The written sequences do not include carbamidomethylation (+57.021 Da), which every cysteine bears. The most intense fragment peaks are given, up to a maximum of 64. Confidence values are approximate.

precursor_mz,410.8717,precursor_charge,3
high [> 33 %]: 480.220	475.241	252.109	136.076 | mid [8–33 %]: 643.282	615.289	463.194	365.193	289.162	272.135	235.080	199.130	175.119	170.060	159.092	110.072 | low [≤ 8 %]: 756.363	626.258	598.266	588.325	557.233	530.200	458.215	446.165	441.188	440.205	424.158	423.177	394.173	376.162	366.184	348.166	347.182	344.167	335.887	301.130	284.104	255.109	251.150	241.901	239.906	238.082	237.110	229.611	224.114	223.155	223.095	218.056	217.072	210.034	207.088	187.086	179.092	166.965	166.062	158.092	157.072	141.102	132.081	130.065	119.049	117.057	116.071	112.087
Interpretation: QVHDYLHYR 50%; else QVDHYLHYR 25%
These differ by one swap of neighbours.
Fragment matches for the first candidate: 175.119 (y1+), 475.241 (y3+), 588.325 (y4+), 365.193 (b3+), 480.220 (b4+), 643.282 (b5+), 756.363 (b6+), 158.092 (y1-NH3+), 458.215 (y3-NH3+), 229.611 (y3-NH3++), 347.182 (b3-H2O+), 348.166 (b3-NH3+), 463.194 (b4-NH3+), 626.258 (b5-NH3+), 615.289 (a5+), 223.155 (int. LH-CO), 251.150 (int. LH), 301.130 (int. HY), 110.072 (immonium H), 112.087 (immonium R-NH3), 136.076 (immonium Y)

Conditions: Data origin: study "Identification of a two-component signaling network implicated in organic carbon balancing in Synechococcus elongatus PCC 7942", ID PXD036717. The sample was sourced from Synechococcus elongatus PCC 7942 = FACHB-805. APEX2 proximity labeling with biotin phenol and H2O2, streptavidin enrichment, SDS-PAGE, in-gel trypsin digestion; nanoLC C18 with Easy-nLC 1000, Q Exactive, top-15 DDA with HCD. Sample details: strain: PCC 7942; material: cells; genotype: sucrose export strain (CscB-SPS); extract: streptavidin-enriched biotinylated proteins; comparison: RpaA-APEX2 bait versus parent strain without fusion. The digestion used trypsin. Data acquired on Q Exactive. The software merged each recognised isotope cluster into one peak at charge 1.